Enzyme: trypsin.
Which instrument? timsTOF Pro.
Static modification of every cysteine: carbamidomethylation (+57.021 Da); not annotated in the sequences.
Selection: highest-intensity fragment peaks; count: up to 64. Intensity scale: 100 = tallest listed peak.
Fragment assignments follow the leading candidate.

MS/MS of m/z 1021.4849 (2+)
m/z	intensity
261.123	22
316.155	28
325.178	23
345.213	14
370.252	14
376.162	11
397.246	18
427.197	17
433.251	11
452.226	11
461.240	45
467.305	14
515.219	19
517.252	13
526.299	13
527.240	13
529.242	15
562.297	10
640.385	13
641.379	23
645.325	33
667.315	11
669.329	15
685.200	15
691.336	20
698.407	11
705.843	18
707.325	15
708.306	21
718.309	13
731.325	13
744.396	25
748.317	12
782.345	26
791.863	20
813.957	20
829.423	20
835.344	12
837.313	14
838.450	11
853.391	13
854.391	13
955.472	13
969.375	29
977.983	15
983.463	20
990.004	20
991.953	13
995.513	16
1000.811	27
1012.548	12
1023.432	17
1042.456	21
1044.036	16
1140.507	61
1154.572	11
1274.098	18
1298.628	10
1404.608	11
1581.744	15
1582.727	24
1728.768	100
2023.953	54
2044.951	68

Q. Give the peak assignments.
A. b4-CH4SO = 397.246 | a4 = 433.251 | y3 = 452.226 | b4 = 461.240 | b6 = 645.325 | y5 = 667.315 | b7 = 744.396 | y6 = 782.345 | y7 = 853.391 | y7 isotope = 854.391 | y9 = 1140.507 | y14 = 1581.744 | y15 = 1728.768

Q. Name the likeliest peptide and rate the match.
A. LSLM(ox)PSVSATWADSQYNR
Conf.: almost certain